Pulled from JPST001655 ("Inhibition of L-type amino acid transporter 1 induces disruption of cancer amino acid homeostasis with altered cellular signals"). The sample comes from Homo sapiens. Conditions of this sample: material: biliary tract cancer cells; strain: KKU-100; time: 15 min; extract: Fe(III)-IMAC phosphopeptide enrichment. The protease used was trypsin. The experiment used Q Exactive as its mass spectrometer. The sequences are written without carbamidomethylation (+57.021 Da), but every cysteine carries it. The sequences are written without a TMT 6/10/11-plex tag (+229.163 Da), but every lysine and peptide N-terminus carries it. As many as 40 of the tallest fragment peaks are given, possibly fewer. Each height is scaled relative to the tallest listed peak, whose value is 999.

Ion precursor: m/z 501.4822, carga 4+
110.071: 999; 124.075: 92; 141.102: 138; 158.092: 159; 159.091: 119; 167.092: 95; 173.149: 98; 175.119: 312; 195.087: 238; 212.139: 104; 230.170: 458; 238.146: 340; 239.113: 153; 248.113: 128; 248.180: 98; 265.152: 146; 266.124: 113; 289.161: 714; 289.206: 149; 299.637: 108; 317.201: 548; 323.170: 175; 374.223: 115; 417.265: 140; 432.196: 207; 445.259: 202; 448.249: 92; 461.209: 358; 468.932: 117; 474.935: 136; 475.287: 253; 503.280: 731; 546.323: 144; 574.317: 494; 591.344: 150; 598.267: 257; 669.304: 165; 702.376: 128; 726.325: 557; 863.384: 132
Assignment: SWAQAS[Phospho]VTHGAHGDGGR
Match probability: 85%
Lower-ranked matches: SWAQASVT[Phospho]HGAHGDGGR (15%)
Modifications: phosphorylation on S6
Elemental formula: C78[13C]4H125N27[15N]O29P
Theoretical neutral mass: 2001.9009 Da
Precursor mass error: -0.6 ppm
Bonds covered: 11 of 16
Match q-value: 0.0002
Measured neutral mass: 2001.900 Da
Peak assignments (top candidate): imm(H) 110.071, y1-NH3 158.092, imm(W) 159.091, internal HG-CO 167.092, y1 175.119, internal HG 195.087, tag ion 230.170, internal TH 239.113, internal HGA 266.124, y3 289.161, a1 289.206, y6++ 299.637, b1 317.201, y9++ 432.196, y5 461.209, a2 475.287, b2 503.280, a3 546.323, b3 574.317, y6 598.267, y7 669.304, b4 702.376, y8 726.325, y9 863.384